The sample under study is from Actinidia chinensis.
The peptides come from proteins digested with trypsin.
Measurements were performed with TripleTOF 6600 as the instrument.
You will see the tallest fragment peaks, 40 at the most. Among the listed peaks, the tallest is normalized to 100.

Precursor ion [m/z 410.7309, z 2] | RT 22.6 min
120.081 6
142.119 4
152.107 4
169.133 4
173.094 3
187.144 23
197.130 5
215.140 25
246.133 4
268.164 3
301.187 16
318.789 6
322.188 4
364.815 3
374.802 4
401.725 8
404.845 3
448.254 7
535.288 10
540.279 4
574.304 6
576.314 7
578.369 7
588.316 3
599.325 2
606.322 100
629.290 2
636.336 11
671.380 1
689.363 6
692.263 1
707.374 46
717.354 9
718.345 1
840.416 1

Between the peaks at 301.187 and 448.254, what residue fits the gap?
Peak-to-peak difference 147.067; matches phenylalanine (F), residue mass 147.068.

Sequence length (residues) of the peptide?
Number of residues: 8.

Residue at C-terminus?
Lysine, K.

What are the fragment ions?
120.081 [Imm-F], 173.094 [internal TA], 187.144 [a2], 197.130 [b2-H2O], 215.140 [b2], 268.164 [b3-H2O], 301.187 [y3], 401.725 [precursor-H2O(2+)], 448.254 [y4], 535.288 [y5], 588.316 [y6-H2O], 599.325 [b6-H2O], 606.322 [y6], 689.363 [y7-H2O], 707.374 [y7]

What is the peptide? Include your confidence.
LTASFPGK
Est. probability: 99%